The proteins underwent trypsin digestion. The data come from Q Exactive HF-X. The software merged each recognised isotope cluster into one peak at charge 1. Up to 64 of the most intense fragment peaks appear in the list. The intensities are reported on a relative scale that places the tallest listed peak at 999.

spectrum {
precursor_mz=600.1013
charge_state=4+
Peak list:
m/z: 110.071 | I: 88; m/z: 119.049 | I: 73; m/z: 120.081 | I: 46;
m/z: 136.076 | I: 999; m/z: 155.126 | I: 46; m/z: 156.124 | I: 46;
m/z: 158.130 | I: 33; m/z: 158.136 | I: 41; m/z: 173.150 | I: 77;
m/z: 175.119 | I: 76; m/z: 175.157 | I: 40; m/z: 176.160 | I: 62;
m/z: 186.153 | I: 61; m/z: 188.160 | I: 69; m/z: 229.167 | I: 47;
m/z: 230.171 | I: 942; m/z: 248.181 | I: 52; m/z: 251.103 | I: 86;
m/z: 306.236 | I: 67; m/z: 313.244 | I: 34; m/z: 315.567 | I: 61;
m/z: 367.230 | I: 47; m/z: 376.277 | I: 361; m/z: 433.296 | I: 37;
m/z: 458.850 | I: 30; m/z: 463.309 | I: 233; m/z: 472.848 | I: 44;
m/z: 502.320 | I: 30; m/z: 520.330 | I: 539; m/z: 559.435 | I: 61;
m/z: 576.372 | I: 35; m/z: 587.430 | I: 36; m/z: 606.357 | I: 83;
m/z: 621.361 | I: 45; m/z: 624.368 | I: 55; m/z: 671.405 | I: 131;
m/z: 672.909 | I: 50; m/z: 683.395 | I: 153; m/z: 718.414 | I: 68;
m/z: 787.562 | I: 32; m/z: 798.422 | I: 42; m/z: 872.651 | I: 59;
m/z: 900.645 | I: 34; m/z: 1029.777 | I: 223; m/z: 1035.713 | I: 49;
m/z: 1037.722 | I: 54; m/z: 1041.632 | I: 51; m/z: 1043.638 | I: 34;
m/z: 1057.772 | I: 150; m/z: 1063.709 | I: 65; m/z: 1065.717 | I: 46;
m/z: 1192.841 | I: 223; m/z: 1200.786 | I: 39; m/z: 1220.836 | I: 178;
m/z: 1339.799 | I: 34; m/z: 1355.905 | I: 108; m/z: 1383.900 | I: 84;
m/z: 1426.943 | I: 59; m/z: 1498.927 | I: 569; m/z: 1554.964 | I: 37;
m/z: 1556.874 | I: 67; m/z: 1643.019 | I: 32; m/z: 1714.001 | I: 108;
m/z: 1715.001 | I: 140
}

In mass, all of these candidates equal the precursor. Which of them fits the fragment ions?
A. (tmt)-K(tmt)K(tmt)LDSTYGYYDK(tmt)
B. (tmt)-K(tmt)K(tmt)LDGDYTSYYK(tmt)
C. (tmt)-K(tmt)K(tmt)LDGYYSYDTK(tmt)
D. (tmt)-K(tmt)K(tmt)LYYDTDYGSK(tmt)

Answer: D, (tmt)-K(tmt)K(tmt)LYYDTDYGSK(tmt). Matched b and y fragment ions: 5 for A, 5 for B, 5 for C and 13 for D.

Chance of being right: 0.99
Assignments: 376.277 -> y1, 463.309 -> y2, 520.330 -> y3, 683.395 -> y4, 798.422 -> y5, 587.430 -> b1, 472.848 -> b2^2, 315.567 -> b2^3, 1057.772 -> b3, 1220.836 -> b4, 1383.900 -> b5, 1498.927 -> b6, 1715.001 -> b8, 502.320 -> y3-H2O, 559.435 -> a1, 1029.777 -> a3, 1192.841 -> a4, 1355.905 -> a5, 136.076 -> imm(Y), 230.171 -> intact tag